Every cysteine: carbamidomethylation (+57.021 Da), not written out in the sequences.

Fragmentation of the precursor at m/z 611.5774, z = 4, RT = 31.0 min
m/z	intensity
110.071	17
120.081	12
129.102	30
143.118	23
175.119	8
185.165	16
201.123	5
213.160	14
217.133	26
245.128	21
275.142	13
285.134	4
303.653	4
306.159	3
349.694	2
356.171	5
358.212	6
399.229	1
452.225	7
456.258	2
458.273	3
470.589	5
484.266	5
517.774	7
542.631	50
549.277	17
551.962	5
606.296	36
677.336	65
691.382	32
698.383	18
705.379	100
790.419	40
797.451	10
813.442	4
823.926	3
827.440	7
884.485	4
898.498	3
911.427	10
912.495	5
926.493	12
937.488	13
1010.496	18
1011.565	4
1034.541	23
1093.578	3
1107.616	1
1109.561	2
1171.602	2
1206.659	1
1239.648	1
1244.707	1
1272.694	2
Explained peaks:
- 175.119: y1 +R
- 452.225: y3 +YN
- 549.277: y4 +P
- 275.142: y4++
- 606.296: y5 +G
- 303.653: y5++
- 677.336: y6 +A
- 790.419: y7 +I
- 937.488: y8 +F
- 1034.541: y9 +P
- 517.774: y9++
- 1171.602: y10 +H
- 823.926: y14++
- 456.258: b4
- 698.383: b6 +LE
- 349.694: b6++
- 797.451: b7 +V
- 399.229: b7++
- 926.493: b8 +E
- 1272.694: b11 +KAF
- 705.379: b12++ +H
- 470.589: b12+++
- 827.440: b14++ +PF
- 551.962: b14+++
- 1107.616: b10-H2O
- 143.118: a2
- 898.498: a8
- 1244.707: a11
- 217.133: PF-CO internal
- 245.128: PF internal
- 285.134: FH internal
- 356.171: AFH internal
- 358.212: PFI internal
- 484.266: KAFH internal
- 110.071: imm. H
- 120.081: imm. F
Putative IDs:
- AVERLEVEKAFHPFIAGPYNR (99%)
Explained intensity: 72%
Cleavages seen: 13 of 20

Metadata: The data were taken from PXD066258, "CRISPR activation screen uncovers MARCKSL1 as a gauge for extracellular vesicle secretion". The sample was prepared from Homo sapiens. The proteins had been digested by trypsin. Acquired with HCD fragmentation.